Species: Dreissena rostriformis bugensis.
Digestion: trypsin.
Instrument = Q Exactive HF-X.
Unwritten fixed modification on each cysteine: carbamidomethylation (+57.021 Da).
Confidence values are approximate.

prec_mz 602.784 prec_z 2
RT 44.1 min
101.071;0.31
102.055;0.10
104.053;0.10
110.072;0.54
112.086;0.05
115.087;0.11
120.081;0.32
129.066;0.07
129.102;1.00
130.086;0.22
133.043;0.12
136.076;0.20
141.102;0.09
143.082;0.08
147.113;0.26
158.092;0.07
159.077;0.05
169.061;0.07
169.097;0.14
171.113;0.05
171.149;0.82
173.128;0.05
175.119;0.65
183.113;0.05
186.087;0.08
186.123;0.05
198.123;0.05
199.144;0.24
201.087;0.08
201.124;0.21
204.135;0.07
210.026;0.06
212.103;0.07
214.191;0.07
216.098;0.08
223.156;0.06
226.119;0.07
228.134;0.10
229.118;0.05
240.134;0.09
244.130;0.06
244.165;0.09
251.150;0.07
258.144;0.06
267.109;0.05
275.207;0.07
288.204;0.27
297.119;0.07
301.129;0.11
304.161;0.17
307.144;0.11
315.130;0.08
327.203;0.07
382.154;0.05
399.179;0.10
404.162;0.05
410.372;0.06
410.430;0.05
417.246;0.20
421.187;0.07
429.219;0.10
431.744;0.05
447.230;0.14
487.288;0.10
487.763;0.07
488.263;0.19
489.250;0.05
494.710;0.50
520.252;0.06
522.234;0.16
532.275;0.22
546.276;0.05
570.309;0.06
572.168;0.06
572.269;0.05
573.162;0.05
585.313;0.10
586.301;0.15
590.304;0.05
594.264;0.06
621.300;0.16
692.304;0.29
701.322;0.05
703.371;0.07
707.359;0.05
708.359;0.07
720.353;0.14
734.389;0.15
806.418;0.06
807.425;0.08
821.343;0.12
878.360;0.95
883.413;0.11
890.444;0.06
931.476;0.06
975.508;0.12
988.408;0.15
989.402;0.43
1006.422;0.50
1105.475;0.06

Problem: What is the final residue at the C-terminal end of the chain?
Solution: R, arginine.

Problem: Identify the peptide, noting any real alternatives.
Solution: VVQGECDELR
Confidence: confident

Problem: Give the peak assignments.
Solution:
Q immonium 101.071
E immonium 102.055
R-NH3 immonium 112.086
C(cam) immonium 133.043
y1-NH3+ 158.092
a2+ 171.149
y1+ 175.119
b2+ 199.144
y2+ 288.204
internal QGE-H2O 297.119
internal QGE 315.130
b3+ 327.203
y3+ 417.246
y8-H2O++ 494.710
y4+ 532.275
y5+ 692.304
y6+ 821.343
y7+ 878.360
y8-H2O+ 988.408
y8-NH3+ 989.402
y8+ 1006.422

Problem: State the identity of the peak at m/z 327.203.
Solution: m/z 327.203 is identified as b3+, representing the first 3 residues (VVQ), charge 1+.